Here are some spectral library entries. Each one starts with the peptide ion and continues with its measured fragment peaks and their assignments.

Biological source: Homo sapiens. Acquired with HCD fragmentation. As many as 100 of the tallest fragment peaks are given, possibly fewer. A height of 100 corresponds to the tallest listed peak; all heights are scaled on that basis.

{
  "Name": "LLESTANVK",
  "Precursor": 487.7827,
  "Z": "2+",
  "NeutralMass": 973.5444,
  "peaks": [[120.082,4],[129.103,4,"y1-H2O"],[136.077,2],[147.113,5,"y1"],[199.182,72,"a2"],[215.141,4,"int LE-CO"],[227.177,30,"b2"],[243.136,5,"int LE"],[246.183,3,"y2"],[287.136,1,"int TAN"],[300.120,1],[343.201,4,"y3-NH3"],[356.221,3,"b3"],[360.226,7,"y3"],[371.159,1],[374.170,2,"int STAN"],[431.267,5,"y4"],[432.261,1],[456.213,1],[473.242,1],[485.199,1],[503.212,3],[532.312,7,"y5"],[584.275,3],[602.272,4],[619.344,34,"y6"],[701.322,2],[712.361,3,"b7-NH3"],[730.377,14,"y7-H2O"],[748.388,100,"y7"],[861.472,21,"y8"]]
}
Est. probability: 99%

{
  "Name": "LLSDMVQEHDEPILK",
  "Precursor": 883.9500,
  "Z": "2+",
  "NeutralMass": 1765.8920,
  "peaks": [[111.530,4],[129.103,34,"y1-H2O"],[130.087,17,"y1-NH3"],[133.102,7],[147.113,56,"y1"],[175.119,34],[183.149,11,"int PI-CO"],[186.085,7],[195.088,11],[197.128,8],[199.181,84,"a2"],[200.374,7],[211.146,13,"int PI"],[227.175,45,"b2"],[239.114,35],[244.655,7],[260.197,89,"y2"],[308.329,8],[311.704,8],[334.107,17,"int SDM"],[371.191,11],[383.232,14],[429.233,20,"b4"],[433.174,11,"int SDMV"],[447.193,15,"int LSDM"],[470.335,100,"y4"],[484.279,18],[546.266,21,"y9-NH3^2"],[560.278,20,"b5"],[581.370,11,"y5-H2O"],[589.718,10],[599.376,47,"y5"],[659.332,14,"b6"],[669.841,42,"y11^2"],[714.404,19,"y6"],[727.355,36,"y12^2"],[727.868,15],[770.870,76,"y13^2"],[851.460,47,"y7"],[875.450,11,"parent-NH3^2"],[962.481,15,"y8-H2O"],[980.499,51,"y8"],[1091.539,20,"y9-NH3"],[1108.556,61,"y9"],[1205.108,19],[1205.614,53],[1207.630,54,"y10"],[1281.551,14],[1297.580,52,"b11"],[1507.720,15,"b13"],[1540.724,47,"y13"],[1621.816,14]]
}
Est. probability: 99%